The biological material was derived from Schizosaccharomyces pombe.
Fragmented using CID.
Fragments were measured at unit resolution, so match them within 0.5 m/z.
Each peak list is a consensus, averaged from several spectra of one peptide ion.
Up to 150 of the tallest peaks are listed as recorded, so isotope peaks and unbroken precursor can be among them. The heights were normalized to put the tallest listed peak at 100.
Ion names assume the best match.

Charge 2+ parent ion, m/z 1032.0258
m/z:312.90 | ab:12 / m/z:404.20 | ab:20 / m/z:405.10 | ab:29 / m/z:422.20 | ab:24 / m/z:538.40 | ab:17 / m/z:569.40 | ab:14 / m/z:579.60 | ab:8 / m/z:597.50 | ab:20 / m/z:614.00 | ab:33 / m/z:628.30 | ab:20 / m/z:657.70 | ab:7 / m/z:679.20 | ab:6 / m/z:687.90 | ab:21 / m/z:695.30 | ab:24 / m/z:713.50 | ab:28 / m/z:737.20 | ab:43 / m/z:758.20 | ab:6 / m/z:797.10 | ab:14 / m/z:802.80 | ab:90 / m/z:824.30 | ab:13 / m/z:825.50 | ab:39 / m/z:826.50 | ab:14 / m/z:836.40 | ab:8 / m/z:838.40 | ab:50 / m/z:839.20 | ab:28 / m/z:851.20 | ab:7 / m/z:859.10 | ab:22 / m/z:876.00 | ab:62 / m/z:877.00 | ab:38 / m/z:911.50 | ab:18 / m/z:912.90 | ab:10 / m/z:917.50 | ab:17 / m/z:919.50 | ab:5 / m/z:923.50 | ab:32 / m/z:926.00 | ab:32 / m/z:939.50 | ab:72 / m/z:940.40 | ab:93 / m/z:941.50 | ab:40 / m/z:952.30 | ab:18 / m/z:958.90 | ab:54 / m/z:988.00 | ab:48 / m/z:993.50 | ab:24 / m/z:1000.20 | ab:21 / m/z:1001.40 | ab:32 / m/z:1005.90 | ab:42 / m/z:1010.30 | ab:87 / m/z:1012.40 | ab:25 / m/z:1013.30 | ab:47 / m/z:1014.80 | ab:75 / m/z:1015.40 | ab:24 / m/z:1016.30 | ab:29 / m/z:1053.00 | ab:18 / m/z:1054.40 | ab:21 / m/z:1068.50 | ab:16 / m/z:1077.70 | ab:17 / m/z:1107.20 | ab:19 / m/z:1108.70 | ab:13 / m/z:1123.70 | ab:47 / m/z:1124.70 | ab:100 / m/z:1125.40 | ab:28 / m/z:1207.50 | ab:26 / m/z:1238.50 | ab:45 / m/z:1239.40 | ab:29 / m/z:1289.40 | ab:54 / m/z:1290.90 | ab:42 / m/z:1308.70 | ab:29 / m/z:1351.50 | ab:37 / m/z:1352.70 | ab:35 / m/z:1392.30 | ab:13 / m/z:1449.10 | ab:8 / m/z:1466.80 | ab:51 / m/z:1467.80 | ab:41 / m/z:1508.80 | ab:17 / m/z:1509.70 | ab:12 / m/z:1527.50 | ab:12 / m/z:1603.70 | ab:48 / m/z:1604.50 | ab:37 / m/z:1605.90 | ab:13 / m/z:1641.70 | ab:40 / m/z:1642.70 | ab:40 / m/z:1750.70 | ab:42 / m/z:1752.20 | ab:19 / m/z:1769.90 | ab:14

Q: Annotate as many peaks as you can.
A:
mz,ion
312.90,b3
404.20,y3-H2O
405.10,y3-NH3
422.20,y3
569.40,a5
597.50,b5
695.30,b6-NH3
737.20,y6
802.80,y14++
825.50,b7
826.50,b7 isotope
838.40,y7
876.00,y15++
939.50,y8
940.40,b8
941.50,b8 isotope
958.90,b17++
993.50,y9-NH3
1010.30,y9
1123.70,y10
1124.70,b10
1207.50,b11-H2O
1238.50,y11
1239.40,y11 isotope
1308.70,b12-H2O
1351.50,y12
1352.70,y12 isotope
1466.80,y13
1467.80,y13 isotope
1508.80,b14-H2O
1603.70,y14
1604.50,y14 isotope
1641.70,b15
1642.70,b15 isotope
1750.70,y15
1769.90,b16

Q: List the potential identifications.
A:
1. NVVFHDIDLATTTVDQFK (99%)

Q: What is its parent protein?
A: UPF0538 protein C2C4.04c (SPAC2C4.04c, O14037), residues 21 to 38.

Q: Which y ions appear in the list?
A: y3, y6, y7, y8, y9, y10, y11, y12, y13, y14 and y15.